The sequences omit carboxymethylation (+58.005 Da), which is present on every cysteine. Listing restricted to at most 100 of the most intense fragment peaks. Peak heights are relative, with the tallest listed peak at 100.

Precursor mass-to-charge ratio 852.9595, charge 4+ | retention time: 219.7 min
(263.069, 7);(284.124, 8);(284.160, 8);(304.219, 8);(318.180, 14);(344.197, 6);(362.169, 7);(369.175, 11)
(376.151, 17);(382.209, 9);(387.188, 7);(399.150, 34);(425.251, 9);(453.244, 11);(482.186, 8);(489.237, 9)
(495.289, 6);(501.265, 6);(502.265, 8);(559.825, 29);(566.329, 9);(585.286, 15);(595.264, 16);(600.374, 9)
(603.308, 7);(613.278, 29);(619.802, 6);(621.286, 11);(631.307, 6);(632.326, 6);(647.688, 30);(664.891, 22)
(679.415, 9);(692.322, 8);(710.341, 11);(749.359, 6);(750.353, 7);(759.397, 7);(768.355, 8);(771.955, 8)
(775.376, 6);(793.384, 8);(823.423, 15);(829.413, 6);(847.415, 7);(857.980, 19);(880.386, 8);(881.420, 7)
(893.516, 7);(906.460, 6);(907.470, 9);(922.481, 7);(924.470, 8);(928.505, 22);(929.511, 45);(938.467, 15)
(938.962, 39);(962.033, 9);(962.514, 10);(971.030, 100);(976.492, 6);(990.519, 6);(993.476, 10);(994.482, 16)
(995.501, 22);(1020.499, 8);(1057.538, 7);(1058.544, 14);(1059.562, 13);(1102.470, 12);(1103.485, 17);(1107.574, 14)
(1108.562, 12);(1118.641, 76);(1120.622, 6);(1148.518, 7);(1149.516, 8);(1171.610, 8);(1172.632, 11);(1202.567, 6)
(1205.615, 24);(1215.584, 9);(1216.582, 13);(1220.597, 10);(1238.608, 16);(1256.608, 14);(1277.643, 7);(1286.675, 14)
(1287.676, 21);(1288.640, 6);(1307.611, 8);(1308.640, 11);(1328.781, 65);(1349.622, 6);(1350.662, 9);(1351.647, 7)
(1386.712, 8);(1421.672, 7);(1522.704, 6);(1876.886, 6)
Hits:
1. LTFFNSTLSTSGLVPEGDTLPIPGAHRPGVVTK | 0.90
Mods: none; Monoisotopic mass: 3407.8089 Da; Intensity explained: 44%; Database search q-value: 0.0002; From protein: formyltetrahydrofolate dehydrogenase (ALDH1L1, A0A5F4VYF9); Residues: 251-283; Taxon: Callithrix jacchus
Peak assignments:
284.124 internal PEG
344.197 b_3-H2O
387.188 internal GDTL
399.150 internal PEGD
559.825 y_11²⁺
600.374 y_6
613.278 internal PEGDTL
647.688 y_19³⁺
664.891 y_13²⁺
710.341 b_6
771.955 y_15²⁺
793.384 b_7-H2O
857.980 y_17²⁺
893.516 y_8
906.460 b_8-H2O
907.470 b_8-NH3
924.470 b_8
929.511 y_28³⁺
962.033 y_19-H2O²⁺
962.514 y_19-NH3²⁺
971.030 y_19²⁺
994.482 b_9-NH3
1118.641 y_11
1238.608 b_12-H2O
1256.608 b_12
1328.781 y_13
Likely interfering peptide: APGGGLILPGSLTASLECVKEETPR (3+, m/z 851.78): b_6 453.244, b_7 566.329, y_5 631.307, b_8 679.415, y_6 759.397, y_9 1148.518

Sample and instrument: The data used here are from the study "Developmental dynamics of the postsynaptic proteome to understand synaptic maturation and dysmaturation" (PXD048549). The study's record names Callithrix jacchus and Mus musculus. The study tracks how the protein composition of the postsynaptic density changes during brain development in mice (2 to 12 weeks) and common marmosets (0 to 24 months) using label-free proteomics of purified postsynaptic density fractions. This dataset holds a single marmoset brain run, so it supports no within-dataset comparison. Experimental condition: health: normal; time: adult; extract: postsynaptic density fraction. Digestion was done with trypsin. Setup: Q Exactive HF-X, HCD.